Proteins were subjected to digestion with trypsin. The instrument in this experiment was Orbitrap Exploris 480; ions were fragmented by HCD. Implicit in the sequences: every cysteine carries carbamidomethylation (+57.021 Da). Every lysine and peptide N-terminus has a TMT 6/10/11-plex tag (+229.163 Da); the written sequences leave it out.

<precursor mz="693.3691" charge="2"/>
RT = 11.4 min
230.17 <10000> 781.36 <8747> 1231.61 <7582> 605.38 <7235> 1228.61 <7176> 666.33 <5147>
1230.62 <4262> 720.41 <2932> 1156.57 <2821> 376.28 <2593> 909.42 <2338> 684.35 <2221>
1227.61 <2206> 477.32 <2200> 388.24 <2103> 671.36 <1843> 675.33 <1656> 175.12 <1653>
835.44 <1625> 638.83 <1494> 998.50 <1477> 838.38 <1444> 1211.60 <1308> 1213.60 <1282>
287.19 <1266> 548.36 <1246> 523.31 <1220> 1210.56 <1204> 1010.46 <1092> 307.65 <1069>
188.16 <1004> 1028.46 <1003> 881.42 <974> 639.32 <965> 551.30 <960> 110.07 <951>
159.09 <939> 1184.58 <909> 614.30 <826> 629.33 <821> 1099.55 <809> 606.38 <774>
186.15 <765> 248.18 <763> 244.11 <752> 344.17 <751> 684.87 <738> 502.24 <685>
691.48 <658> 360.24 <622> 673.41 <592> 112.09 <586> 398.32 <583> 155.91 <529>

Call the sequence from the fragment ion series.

Precursor record: m/z 693.3691 | charge 2+ | neutral mass 1384.724 Da.

Beginning at water plus a proton (19.018), read the y ions from the C-terminus:
y1 376.28: +357.26 = K(+229.16)
y2 477.32: +101.04 = T
y3 548.36: +71.04 = A
y4 605.38: +57.02 = G
y5 720.41: +115.03 = D
y6 835.44: +115.03 = D
y7 998.50: +163.06 = Y
y8 1099.55: +101.05 = T
From the last y ion to the intact peptide (MH+): 286.18 = G with the terminal +229.16

b ladder, read from the N-terminal end, beginning with a proton (1.007):
b1 287.19: +286.18 = G with the terminal +229.16
b2 388.24: +101.05 = T
b3 551.30: +163.06 = Y
b4 666.33: +115.03 = D
b5 781.36: +115.03 = D
b6 838.38: +57.02 = G
b7 909.42: +71.04 = A
b8 1010.46: +101.04 = T
From the last b ion up to MH+ less water: 357.26 = K(+229.16)

The peptide GTYDDGATK is the match, with a theoretical mass of 1384.724 Da.

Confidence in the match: 0.99
Interpreted peaks:
- cleaved tag, 230.17
- b1, 287.19
- a2, 360.24
- y1, 376.28
- b2, 388.24
- y2, 477.32
- a3, 523.31
- y3, 548.36
- b3, 551.30
- y4, 605.38
- b4, 666.33
- y5, 720.41
- b5, 781.36
- y6, 835.44
- b6, 838.38
- a7, 881.42
- b7, 909.42
- y7, 998.50
- b8, 1010.46
- y8, 1099.55